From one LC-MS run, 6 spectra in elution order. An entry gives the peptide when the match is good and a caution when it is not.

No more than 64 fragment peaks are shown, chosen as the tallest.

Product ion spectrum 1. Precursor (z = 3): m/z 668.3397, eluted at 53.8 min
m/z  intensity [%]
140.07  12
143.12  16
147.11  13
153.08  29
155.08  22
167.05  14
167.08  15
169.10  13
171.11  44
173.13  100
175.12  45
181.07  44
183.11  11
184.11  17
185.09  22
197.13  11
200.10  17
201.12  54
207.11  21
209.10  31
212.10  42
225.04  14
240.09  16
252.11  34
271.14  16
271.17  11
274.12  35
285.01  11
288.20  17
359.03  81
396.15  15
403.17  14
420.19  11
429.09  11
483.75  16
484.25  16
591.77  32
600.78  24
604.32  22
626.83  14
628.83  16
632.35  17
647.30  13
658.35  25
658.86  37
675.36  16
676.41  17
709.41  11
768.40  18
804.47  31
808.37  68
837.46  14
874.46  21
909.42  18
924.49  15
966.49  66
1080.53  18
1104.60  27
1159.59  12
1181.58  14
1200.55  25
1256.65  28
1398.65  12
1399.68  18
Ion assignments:
a1: 153.08
y1: 175.12
b1: 181.07
b2: 252.11
b4: 420.19
y8^2: 483.75
y8^2 iso1: 484.25
b6: 604.32
b7: 675.36
y6: 768.40
y8: 966.49
y9: 1080.53
y10: 1181.58
y12: 1399.68
Proposed peptides: {"(carb)-HAPALAAFTNPTTNSYKR": "85%"}
Precursor error: -2.4 ppm

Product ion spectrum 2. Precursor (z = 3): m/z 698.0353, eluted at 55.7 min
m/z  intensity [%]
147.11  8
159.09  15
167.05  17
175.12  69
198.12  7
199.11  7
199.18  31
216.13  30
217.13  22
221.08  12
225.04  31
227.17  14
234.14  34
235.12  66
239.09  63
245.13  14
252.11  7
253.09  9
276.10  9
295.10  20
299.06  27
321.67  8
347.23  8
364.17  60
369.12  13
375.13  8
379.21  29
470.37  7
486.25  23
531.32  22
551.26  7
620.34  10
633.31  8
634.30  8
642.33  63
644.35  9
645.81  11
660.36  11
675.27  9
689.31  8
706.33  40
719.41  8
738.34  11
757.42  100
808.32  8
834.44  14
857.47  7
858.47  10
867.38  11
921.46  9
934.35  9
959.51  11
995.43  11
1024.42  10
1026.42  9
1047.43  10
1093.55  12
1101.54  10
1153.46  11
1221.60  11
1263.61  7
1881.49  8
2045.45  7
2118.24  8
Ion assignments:
y1: 175.12
a2: 199.18
b2: 227.17
int(NME): 375.13
y6^2: 379.21
int(ELKD): 486.25
y4: 531.32
y5: 660.36
b7: 719.41
y6: 757.42
b10: 1093.55
b11: 1221.60
Proposed peptides: {"ILGAIHNNMEQIPELKDR with an M+1 precursor": "85%"}

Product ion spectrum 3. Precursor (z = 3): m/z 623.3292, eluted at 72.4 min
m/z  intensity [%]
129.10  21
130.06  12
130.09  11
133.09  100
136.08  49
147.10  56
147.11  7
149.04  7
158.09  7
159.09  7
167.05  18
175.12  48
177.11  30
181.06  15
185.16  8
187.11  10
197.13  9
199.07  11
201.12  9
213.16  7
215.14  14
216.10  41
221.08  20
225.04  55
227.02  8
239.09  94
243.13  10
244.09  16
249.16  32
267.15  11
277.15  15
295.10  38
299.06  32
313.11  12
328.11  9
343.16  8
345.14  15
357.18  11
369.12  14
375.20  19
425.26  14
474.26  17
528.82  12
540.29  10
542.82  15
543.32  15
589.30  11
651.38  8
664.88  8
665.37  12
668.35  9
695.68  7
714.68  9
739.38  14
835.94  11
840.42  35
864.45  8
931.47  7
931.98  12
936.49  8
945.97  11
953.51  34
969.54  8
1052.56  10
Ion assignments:
y1-NH3: 158.09
y1: 175.12
b2-NH3: 199.07
b2: 216.10
b3-NH3: 328.11
int(DQV): 343.16
b3: 345.14
int(LDQ): 357.18
y3: 425.26
y4: 540.29
y5: 668.35
y6: 739.38
y7: 840.42
y8-NH3: 936.49
y8: 953.51
y9: 1052.56
Proposed peptides: {"SQEILDQVLTAQDHLR with an M+2 precursor": "99%"}

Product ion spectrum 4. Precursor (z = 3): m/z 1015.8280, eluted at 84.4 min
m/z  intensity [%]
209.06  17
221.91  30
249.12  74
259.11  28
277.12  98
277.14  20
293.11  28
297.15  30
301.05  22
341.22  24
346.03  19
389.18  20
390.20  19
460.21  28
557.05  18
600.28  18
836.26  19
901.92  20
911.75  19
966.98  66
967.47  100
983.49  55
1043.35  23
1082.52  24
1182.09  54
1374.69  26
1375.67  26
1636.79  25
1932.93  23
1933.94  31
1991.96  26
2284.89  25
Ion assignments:
a2: 249.12
b2-H2O: 259.11
b2: 277.12
int(YE): 293.11
y3: 341.22
b3: 390.20
y16^2: 967.47
b8: 983.49
y20^2: 1182.09
y11: 1374.69
y23-H2O^2: 1375.67
y13: 1636.79
y16: 1933.94
Proposed peptides: {"EFIYESLTQPQ(deam)AYVYLDYRHEGPPK with an M+1 precursor": "35%", "EFIYESLTQPQAYVYLDYRHEGPPK with an M+2 precursor": "30%", "EFIYESLTQ(deam)PQAYVYLDYRHEGPPK with an M+1 precursor": "20%"}

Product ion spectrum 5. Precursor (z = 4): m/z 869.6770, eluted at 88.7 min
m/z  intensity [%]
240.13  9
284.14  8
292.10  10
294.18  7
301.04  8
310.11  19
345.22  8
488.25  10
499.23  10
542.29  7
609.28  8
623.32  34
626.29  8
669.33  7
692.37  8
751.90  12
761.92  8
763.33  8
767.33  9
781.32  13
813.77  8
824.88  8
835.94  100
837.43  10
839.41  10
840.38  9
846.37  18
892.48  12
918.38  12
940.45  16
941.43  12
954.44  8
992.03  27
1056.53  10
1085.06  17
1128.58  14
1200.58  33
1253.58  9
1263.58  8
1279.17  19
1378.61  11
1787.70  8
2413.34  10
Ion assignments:
int(PAA): 240.13
b3-H2O: 292.10
b3: 310.11
y3: 345.22
y13^2: 751.90
b9: 781.32
y15^2: 835.94
b18^2: 846.37
y16^2: 892.48
b10: 918.38
y19^2: 992.03
y20^2: 1085.06
y21^2: 1128.58
y10-NH3: 1200.58
y24^2: 1279.17
Proposed peptides: {"N(deam)GHGGGTAQHPGFSWGAAIPAAITPEFVRDEVAR with an M+1 precursor": "90%"}

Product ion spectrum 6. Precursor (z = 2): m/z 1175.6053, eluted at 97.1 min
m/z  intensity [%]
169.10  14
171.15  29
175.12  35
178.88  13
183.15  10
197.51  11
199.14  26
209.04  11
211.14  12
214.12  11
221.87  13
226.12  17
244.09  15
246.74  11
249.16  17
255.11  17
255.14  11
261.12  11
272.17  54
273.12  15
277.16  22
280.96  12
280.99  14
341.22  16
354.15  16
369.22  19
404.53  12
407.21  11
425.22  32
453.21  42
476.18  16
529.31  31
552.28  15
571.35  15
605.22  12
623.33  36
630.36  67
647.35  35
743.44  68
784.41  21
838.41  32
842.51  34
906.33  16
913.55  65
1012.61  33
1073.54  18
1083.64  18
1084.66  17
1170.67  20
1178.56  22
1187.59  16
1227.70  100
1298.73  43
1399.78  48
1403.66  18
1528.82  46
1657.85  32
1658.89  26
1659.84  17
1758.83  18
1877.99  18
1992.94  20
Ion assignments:
a2: 171.15
y1: 175.12
int(IP-CO): 183.15
b2: 199.14
int(IP): 211.14
int(GTN-H2O): 255.11
y2-NH3: 255.14
y2: 272.17
int(GTN): 273.12
int(AVAV): 341.22
y5: 529.31
y6: 630.36
y7: 743.44
y8: 842.51
y9: 913.55
y10: 1012.61
y11: 1083.64
y12: 1170.67
y13: 1227.70
y14: 1298.73
y15: 1399.78
y16: 1528.82
y17: 1657.85
y19: 1877.99
Proposed peptides: {"VVGTNGYEETAGSAVAVITSGIPR with an M+2 precursor": "90%", "VVGTN(deam)GYEETAGSAVAVITSGIPR with an M+1 precursor": "10%"}

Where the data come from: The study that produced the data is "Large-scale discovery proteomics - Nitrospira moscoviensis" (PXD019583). Source organism: Nitrospira moscoviensis. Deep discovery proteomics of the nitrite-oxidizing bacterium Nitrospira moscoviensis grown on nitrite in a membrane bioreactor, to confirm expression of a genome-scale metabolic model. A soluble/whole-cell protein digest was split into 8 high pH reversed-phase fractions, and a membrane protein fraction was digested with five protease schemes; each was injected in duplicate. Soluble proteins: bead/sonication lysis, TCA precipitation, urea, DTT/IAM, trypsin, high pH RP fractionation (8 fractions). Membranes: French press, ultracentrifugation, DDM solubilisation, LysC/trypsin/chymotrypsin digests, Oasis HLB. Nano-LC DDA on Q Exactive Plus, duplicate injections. Experimental condition: run type: fraction series; strain: M-1; genome: NZ_CP011801.1; material: cells; medium: NOB mineral salts medium with nitrite; setting: membrane bioreactor, steady state; extract: soluble protein fraction, high pH reversed-phase fractionated; fraction: high pH fraction 6. enzyme=trypsin.